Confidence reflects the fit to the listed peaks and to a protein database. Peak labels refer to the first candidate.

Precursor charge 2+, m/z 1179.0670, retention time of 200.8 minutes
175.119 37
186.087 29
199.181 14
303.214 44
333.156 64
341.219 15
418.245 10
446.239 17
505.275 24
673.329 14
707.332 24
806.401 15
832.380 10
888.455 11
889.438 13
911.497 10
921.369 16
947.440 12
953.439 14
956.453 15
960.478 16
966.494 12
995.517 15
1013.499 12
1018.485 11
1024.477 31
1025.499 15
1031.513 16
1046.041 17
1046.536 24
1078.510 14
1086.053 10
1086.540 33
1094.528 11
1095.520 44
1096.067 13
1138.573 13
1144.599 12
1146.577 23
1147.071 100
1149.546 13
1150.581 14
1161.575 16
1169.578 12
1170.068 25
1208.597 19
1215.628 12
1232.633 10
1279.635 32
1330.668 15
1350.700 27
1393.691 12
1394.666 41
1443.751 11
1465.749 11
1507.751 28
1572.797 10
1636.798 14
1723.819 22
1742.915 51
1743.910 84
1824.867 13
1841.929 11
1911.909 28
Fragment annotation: 175.119 y1 +R, 303.214 y2 +K, 418.245 y3 +N(deam), 505.275 y4 +S, 707.332 y6 +SD, 806.401 y7 +V, 953.439 y8 +M(ox), 1024.477 y9 +A, 1095.520 y10 +A, 1208.597 y11 +L, 1279.635 y12 +A, 1394.666 y13 +D, 1507.751 y14 +I, 1636.798 y15 +E, 1723.819 y16 +S, 1824.867 y17 +T, 1911.909 y18 +S, 956.453 y18++, 1086.540 y20++ +FI, 186.087 b2 +GQ, 333.156 b3 +F, 446.239 b4 +I, 1078.510 b10, 1149.546 b11 +A, 889.438 y8-CH4SO, 960.478 y9-CH4SO, 1031.513 y10-CH4SO, 1144.599 y11-CH4SO, 1330.668 y13-CH4SO, 1443.751 y14-CH4SO, 1572.797 y15-CH4SO, 947.440 y18-H2O++, 832.380 b8-H2O, 1147.071 parent-CH4SO++, 1170.068 parent-H2O++
Best candidate: GQFISTSEIDALAAM(ox)VSDSN(deam)KR - 99%
Calculated mass: 2356.1217 Da
Bonds covered: 19 of 21
Precursor neutral mass: 2356.119 Da
Order taken from the database: G1-Q2, S17-D18

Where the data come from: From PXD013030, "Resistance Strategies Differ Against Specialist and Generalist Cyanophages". Experimental condition: organism: Synechococcus; treatment: cyanophage infection. Protein cleavage by trypsin. MS instrument: Q Exactive | fragmentation: HCD.